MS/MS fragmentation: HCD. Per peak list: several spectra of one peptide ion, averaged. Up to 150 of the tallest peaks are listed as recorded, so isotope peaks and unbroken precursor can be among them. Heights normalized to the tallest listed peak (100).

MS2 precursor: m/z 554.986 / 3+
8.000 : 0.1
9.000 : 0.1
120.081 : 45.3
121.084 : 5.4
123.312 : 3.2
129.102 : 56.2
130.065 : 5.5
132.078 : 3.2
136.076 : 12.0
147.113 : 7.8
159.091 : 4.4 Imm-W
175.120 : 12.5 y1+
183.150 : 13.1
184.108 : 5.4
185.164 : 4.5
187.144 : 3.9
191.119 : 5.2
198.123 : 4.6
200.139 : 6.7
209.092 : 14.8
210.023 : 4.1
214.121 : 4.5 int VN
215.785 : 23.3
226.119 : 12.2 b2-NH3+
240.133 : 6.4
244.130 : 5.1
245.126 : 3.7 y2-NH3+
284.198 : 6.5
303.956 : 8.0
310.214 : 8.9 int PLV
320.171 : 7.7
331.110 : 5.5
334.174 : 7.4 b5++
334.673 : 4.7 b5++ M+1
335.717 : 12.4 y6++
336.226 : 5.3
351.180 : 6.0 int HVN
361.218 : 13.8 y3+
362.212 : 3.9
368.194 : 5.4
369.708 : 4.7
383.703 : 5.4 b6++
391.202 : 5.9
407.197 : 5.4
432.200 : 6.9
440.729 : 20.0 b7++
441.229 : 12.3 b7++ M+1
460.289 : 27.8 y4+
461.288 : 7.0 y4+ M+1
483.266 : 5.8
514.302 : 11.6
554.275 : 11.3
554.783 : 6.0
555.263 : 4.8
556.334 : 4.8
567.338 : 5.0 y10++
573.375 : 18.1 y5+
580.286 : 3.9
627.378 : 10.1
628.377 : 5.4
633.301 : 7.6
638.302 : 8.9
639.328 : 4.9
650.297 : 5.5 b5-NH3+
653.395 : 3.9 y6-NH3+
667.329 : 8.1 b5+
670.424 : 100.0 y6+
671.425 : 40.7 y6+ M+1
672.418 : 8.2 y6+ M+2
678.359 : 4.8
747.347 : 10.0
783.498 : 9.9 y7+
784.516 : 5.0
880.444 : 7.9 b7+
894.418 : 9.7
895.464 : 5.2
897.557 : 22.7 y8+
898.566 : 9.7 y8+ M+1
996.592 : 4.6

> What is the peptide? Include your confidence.
1. NKWTHVNIPLVVSR	99%

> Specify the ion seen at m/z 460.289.
The ion y4+ gives the peak at m/z 460.289; it corresponds to the last 4 residues (VVSR), charge 1+.

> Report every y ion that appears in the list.
y1, y3, y4, y5, y6, y7, y8 and y10.